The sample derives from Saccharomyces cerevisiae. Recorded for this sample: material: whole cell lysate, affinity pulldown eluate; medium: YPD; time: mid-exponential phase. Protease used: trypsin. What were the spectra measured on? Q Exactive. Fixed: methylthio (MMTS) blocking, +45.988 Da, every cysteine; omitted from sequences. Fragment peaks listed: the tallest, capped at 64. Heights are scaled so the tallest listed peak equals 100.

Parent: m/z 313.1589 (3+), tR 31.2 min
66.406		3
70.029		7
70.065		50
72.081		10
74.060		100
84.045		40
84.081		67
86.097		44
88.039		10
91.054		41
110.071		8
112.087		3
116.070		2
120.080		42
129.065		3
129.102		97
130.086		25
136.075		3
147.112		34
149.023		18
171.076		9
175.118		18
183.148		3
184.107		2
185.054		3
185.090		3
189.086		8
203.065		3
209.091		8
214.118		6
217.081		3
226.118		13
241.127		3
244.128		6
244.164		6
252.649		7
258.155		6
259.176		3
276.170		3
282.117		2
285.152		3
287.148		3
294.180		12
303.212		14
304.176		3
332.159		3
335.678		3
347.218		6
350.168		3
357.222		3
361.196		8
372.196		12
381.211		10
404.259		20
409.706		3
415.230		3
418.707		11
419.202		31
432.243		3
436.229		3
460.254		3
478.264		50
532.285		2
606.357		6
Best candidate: TDDKPSFK
How sure: 99%
Modifications: none
Formula: C41H64N10O15
Calculated mass: 936.4553 Da
Mass error: -0.4 ppm
Intensity explained: 58%
Bonds covered: 7 of 7
Source protein: Cystathionine beta-synthase (CYS4, P32582)
Location: 266-273
Neutral mass: 936.455 Da
Residues the ladder does not order: none
Fragment assignments:
| m/z | ion |
|---|---|
| 70.065 | imm P |
| 74.060 | y1++ |
| 84.081 | imm K-NH3 |
| 88.039 | imm D |
| 120.080 | imm F |
| 129.102 | y1-H2O+ |
| 130.086 | y1-NH3+ |
| 147.112 | y1+ |
| 189.086 | a2+ |
| 217.081 | b2+ |
| 276.170 | y2-H2O+ |
| 294.180 | y2+ |
| 332.159 | PSF internal |
| 361.196 | y6++ |
| 381.211 | y3+ |
| 409.706 | y7-H2O++ |
| 418.707 | y7++ |
| 460.254 | y4-H2O+ |
| 478.264 | y4+ |
| 606.357 | y5+ |